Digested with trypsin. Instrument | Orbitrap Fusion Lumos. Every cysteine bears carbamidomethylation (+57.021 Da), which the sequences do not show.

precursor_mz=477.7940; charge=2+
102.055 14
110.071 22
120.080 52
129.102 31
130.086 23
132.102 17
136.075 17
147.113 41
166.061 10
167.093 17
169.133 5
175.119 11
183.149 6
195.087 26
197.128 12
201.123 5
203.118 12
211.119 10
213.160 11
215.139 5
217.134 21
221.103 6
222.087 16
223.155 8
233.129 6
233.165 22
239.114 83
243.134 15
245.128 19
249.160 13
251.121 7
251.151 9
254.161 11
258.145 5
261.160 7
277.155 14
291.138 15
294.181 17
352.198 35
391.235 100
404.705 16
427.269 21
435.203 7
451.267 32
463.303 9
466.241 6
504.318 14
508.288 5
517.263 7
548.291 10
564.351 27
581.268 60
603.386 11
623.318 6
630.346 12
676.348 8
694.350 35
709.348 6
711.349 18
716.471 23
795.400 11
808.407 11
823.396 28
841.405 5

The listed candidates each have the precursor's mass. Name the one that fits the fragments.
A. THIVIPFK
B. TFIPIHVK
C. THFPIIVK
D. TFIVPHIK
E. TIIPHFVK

THIVIPFK (A).

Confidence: very strong
Assignments: 147.113 = y1; 294.181 = y2; 391.235 = y3; 504.318 = y4; 603.386 = y5; 716.471 = y6; 427.269 = y7++; 239.114 = b2; 352.198 = b3; 451.267 = b4; 564.351 = b5; 129.102 = y1-H2O; 130.086 = y1-NH3; 277.155 = y2-NH3; 221.103 = b2-H2O; 217.134 = b4-H2O++; 211.119 = a2; 213.160 = internal IV; 223.155 = internal HI-CO; 245.128 = internal PF; 251.151 = internal HI; 463.303 = internal HIVI; 110.071 = imm(H); 120.080 = imm(F)